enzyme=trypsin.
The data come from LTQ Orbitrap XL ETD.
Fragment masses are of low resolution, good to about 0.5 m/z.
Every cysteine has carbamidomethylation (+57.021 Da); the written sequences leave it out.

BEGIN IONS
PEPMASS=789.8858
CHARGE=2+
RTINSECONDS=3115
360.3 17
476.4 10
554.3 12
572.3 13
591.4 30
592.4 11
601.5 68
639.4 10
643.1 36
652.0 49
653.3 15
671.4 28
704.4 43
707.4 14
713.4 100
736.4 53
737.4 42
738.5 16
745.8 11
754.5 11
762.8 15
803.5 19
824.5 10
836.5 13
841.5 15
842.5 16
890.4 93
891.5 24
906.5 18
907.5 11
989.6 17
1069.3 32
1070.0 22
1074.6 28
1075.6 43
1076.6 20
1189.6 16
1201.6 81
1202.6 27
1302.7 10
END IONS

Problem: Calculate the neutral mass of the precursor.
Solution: Result 1577.757 Da; calc: (m/z − 1.00728) × 2.

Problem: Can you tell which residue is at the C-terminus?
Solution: It is lysine (K).

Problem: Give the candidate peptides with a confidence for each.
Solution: EFTPDVSVIDASGNK (0.99)

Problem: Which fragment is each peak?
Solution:
* 890.4 = y9
* 1201.6 = y12
* 601.5 = y12^2
* 652.0 = y13^2
* 704.4 = y7
* 591.4 = y6
* 671.4 = b6-H2O
* 1202.6 = y12 isotope
* 891.5 = y9 isotope
* 803.5 = y8
* 989.6 = y10
* 360.3 = b3-H2O
* 572.3 = b5-H2O
* 592.4 = y6 isotope
* 1302.7 = y13
* 476.4 = y5

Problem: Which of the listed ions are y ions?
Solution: y5, y6, y7, y8, y9, y10, y12 and y13.